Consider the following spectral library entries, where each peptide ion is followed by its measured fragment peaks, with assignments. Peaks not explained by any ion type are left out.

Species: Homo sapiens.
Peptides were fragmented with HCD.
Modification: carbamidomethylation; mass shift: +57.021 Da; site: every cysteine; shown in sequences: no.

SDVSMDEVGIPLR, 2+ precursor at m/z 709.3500
102.055[11.6] imm(E)
175.071[6.3] a2
175.119[46.9] y1
187.107[22.4] int. VS
203.067[30.2] b2
274.140[6.3] a3
302.135[24.9] b3
334.105[5.6] int. SMD
368.230[20.5] y3-NH3
371.155[11.6] b4-H2O
385.255[100.0] y3
389.169[6.4] b4
498.339[7.3] y4
555.362[83.7] y5
654.427[42.5] y6
783.474[34.3] y7
881.461[6.6] y8-NH3
898.504[74.1] y8
1029.535[47.5] y9
1116.574[97.2] y10
Probability correct: 99%

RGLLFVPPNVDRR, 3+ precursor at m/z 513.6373
112.088[5.4] imm(R-NH3)
120.082[23.3] imm(F)
157.109[7.0] y1-H2O
166.114[100.0] y2++
175.120[35.2] y1
309.157[4.5] int. PPN
313.211[3.7] y2-H2O
314.194[5.5] y2-NH3
331.221[20.3] y2
370.199[4.5] y6-NH3++
378.710[16.1] y6++
412.303[4.0] a4
418.232[12.5] y7-H2O++
418.725[29.4] y7-NH3++
423.272[4.1] b4-NH3
427.237[83.7] y7++
440.299[31.6] b4
507.963[22.2] parent-NH3+++
508.297[22.7] parent-NH3+++ 13C
523.252[13.5] int. PPNVD
559.375[19.9] a5
570.343[11.0] b5-NH3
582.299[7.6] int. PNVDR
587.369[82.9] b5
606.846[4.2] y10++
642.328[5.2] y5-NH3
658.443[64.2] a6
669.411[6.7] b6-NH3
679.357[10.7] int. PPNVDR
682.897[5.3] b12++
683.396[6.2] b12++ 13C
686.437[74.9] b6
691.901[20.9] y12++
738.404[16.3] y6-H2O
739.391[20.4] y6-NH3
756.412[18.8] y6
835.457[11.6] y7-H2O
836.445[17.3] y7-NH3
853.465[14.9] y7
1208.683[33.7] b11
Probability correct: 99%

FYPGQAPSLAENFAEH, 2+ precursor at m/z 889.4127
101.071[9.0] imm(Q)
110.071[12.6] imm(H)
120.080[18.2] imm(F)
136.075[22.8] imm(Y)
155.081[7.5] int. PG
156.076[32.8] y1
201.123[15.8] int. SL
267.108[6.7] y2-H2O
283.140[96.1] a2
285.117[8.6] y2
311.136[7.1] b2
354.176[64.6] int. PGQA
356.153[9.4] y3
503.223[6.2] y4
557.764[9.9] y10++
617.259[9.3] y5
636.309[3.4] a6
664.301[9.1] b6
725.332[6.2] y14-H2O++
725.831[10.9] y14-NH3++
734.343[100.0] y14++
746.305[9.1] y6
815.869[6.0] y15++
817.346[21.0] y7
930.422[7.5] y8
1017.466[9.9] y9
1096.494[5.8] y10-H2O
1114.512[91.4] y10
1185.555[28.1] y11
1370.603[5.6] y13
1467.659[6.3] y14
Probability correct: 99%